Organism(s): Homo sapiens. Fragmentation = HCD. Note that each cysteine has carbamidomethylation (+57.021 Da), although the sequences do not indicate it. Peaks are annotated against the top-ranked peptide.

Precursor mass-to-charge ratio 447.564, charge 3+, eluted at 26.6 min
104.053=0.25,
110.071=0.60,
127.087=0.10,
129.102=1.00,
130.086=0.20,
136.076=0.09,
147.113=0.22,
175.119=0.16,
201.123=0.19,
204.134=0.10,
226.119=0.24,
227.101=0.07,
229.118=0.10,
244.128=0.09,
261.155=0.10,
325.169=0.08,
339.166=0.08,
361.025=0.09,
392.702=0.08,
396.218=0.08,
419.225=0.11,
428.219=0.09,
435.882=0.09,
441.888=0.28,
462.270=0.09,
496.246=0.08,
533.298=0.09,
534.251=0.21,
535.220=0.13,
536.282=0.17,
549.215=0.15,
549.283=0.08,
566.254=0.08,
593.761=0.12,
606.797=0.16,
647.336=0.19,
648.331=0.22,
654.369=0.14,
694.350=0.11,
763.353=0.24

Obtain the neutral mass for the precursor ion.
1339.670 Da. Working: subtract the proton mass 1.00728 from the m/z, then multiply by 3.

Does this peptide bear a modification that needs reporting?
No modifications to list.

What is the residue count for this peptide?
Number of residues: 12.

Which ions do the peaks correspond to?
y1 (147.113) | y2 (261.155) | y4 (419.225) | y5 (534.251) | y6 (647.336) | y7(2+) (392.702) | y8(2+) (428.219) | y10(2+) (549.283) | y11(2+) (606.797) | b2 (244.128) | b6 (694.350) | y1-18 (129.102) | y1-17 (130.086) | b2-18 (226.119) | b2-17 (227.101) | b6-17(2+) (339.166) | b9-18(2+) (496.246) | precursor-17(3+) (441.888) | internal DL-28 (201.123) | internal DL (229.118) | immonium H (110.071)

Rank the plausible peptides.
KDLEAHIDSANK
Probability: 99%
Runners-up: none close

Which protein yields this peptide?
Myosin-9 (MYH9, P35579), residues 1620 to 1631.

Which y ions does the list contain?
y1, y2, y4, y5, y6, y7, y8, y10 and y11.